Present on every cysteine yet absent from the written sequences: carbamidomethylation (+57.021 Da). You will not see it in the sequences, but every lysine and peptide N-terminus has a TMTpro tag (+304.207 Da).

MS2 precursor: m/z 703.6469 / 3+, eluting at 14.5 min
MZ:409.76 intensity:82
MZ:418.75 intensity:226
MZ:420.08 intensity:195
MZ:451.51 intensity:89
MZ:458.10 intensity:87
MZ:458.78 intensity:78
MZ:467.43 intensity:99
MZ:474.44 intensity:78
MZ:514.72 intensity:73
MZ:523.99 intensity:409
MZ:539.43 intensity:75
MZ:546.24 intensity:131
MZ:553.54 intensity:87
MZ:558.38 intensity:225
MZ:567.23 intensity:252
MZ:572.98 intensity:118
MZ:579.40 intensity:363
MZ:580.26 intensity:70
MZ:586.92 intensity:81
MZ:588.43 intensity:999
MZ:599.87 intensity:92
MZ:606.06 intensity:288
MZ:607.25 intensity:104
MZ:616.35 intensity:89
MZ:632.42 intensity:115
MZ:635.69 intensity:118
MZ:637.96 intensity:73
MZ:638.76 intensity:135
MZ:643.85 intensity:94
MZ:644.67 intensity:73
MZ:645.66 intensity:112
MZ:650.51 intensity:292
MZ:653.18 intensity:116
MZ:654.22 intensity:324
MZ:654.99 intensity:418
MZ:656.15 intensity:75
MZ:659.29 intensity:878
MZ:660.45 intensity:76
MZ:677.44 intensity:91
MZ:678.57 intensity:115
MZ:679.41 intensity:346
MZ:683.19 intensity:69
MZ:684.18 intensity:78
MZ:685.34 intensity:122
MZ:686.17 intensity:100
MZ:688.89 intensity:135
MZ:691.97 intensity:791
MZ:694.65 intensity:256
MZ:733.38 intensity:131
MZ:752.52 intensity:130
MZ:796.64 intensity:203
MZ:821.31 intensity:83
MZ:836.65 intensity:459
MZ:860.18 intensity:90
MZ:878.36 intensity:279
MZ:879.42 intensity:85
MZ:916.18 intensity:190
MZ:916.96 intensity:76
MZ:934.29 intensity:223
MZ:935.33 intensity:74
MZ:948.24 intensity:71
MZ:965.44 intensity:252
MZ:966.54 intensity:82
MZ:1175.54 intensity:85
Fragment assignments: 420.08 [y4]; 567.23 [b9-H3PO4^2]; 579.40 [y12-H2O^2]; 588.43 [y12^2]; 606.06 [y6]; 607.25 [y6+i]; 616.35 [b9^2]; 752.52 [b12^2]; 796.64 [b14-H3PO4^2]; 821.31 [y8]; 878.36 [y9]; 879.42 [y9+i]; 934.29 [b6]; 935.33 [b6+i]; 965.44 [y10]; 966.54 [y10+i]; 1175.54 [y12]
Best hit: SAS[+79.9663]CGSPLSGNTGEGTSR
Match probability: 0.40
Not ruled out: S[+79.9663]ASCGSPLSGNTGEGTSR (prob. 0.30); SASCGS[+79.9663]PLSGNTGEGTSR (prob. 0.20)
Too few site-determining ions to place the modification firmly.
Measured neutral mass: 2107.919 Da

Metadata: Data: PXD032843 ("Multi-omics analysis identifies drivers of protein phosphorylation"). The biological material was derived from Mus musculus. Sample details: strain: Collaborative Cross strains (mixed in multiplex); material: kidney; treatment: fasted 6 hours; extract: Fe-NTA phosphopeptide enrichment; multiplexed samples: male and female mice of 58 Collaborative Cross strains plus pooled reference. Proteins were digested with trypsin. For these spectra the fragmentation method was CID. Expect fragment mass errors of up to 0.5 m/z.